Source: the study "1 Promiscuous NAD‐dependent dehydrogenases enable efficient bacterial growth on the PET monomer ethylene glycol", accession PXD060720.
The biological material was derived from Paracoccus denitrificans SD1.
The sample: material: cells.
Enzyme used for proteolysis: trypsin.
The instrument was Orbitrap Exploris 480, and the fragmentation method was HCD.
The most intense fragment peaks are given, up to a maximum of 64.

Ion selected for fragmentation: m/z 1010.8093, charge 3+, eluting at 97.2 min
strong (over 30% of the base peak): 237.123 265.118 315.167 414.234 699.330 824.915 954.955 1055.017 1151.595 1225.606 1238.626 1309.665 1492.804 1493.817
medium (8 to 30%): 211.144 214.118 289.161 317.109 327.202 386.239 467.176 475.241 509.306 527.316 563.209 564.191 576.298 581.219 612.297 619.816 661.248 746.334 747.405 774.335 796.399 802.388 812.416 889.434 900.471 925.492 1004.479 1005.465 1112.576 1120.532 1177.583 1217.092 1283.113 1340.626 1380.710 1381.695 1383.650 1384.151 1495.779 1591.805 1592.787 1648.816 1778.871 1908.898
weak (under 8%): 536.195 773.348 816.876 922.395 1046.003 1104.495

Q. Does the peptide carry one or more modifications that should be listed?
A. Nope.

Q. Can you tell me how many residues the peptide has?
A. A total of 27 residues.

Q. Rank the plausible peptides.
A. TYSDNPLMTVMEGPNAASPEILSHWNR, probability 0.99

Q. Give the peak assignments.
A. 237.123 = a2 | 1151.595 = y9 | 1238.626 = y10 | 1225.606 = y22^2 | 954.955 = y17^2 | 1309.665 = y11 | 1055.017 = y19^2 | 265.118 = b2 | 699.330 = y5 | 824.915 = y15^2 | 812.416 = y6 | 1384.151 = y25^2 isotope | 1648.816 = y15 | 576.298 = y9^2 | 1591.805 = y14 | 564.191 = b5-NH3 | 475.241 = y3 | 1120.532 = y20^2 | 612.297 = y4 | 581.219 = b5 | 1380.710 = y12 | 889.434 = y16^2 | 796.399 = y14^2 | 661.248 = b6-NH3 | 1383.650 = y25^2 | 1217.092 = y22-NH3^2 | 1908.898 = y17 | 774.335 = b7-NH3 | 925.492 = y7 | 317.109 = SDN internal | 211.144 = PL internal | 1004.479 = y18^2 | 619.816 = y10^2 | 467.176 = b4 | 563.209 = b5-H2O | 289.161 = y2 | 1046.003 = y19-H2O^2 | 773.348 = b7-H2O | 1104.495 = b10-H2O | 922.395 = b8
Looks chimeric with: TVNVLPQGVVLGATYVFNK [z=2] - 315.167 = b3 | 414.234 = b4 | 527.316 = b5 | 1492.804 = y14